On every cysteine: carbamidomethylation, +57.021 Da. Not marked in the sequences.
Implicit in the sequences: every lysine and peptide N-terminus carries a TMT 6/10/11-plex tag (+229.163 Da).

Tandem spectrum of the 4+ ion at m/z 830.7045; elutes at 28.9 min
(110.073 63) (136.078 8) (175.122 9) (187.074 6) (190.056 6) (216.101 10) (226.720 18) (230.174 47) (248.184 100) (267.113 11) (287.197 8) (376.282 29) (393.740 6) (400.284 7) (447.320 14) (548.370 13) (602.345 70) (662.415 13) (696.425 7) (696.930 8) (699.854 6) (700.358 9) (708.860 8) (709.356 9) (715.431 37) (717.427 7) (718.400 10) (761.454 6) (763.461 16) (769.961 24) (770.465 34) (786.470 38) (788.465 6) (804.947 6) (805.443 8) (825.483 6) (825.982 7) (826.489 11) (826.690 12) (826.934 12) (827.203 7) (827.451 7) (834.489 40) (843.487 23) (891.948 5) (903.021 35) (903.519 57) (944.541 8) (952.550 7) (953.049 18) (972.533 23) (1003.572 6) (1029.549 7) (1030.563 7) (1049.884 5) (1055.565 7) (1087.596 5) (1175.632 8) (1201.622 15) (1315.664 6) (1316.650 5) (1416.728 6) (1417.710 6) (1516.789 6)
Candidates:
#1 GLSDLAGEGGDNTVHKFGSLAATNTAK as its M+1 isotope	less likely
#2 GLSDLAGEGGDN(+0.98)TVHKFGSLAATNTAK	less likely
Measured neutral mass: 3318.789 Da (M+1 peak)
Fragment assignments (first sequence):
ion	m/z
y(1)	376.282
y(2)	447.320
y(3)	548.370
y(4)	662.415
y(5)	763.461
y(6)	834.489
b(1)	287.197
b(2)	400.284
b(4)	602.345
b(5)	715.431
b(6)	786.470
b(7)	843.487
b(8)	972.533
b(9)	1029.549
b(11)	1201.622
b(12)	1315.664
b(13)	1416.728
b(15) 2+	826.934
b(20) 3+	805.443
b(7)-H2O	825.483
a(8)	944.541
parent-H2O 4+	825.982
int. GE	187.074
int. NT	216.101
imm. H	110.073
tag ion	230.174
b(7)-H2O M+1	826.489
b(9) M+1	1030.563
b(12) M+1	1316.650
b(13) M+1	1417.710

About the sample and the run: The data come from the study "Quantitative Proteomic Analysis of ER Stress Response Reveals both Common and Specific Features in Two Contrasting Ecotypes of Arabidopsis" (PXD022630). Origin (species): Arabidopsis thaliana. Whole 9-day-old seedlings treated 12 h with 5 µg/mL tunicamycin or untreated; urea lysis, TCA precipitation, trypsin digestion, TMT labelling, high-pH reverse-phase fractionation, nanoLC-MS/MS on Q Exactive Plus. Conditions of this sample: material: whole seedlings. The peptides result from digestion with trypsin. Spectra were acquired by HCD fragmentation.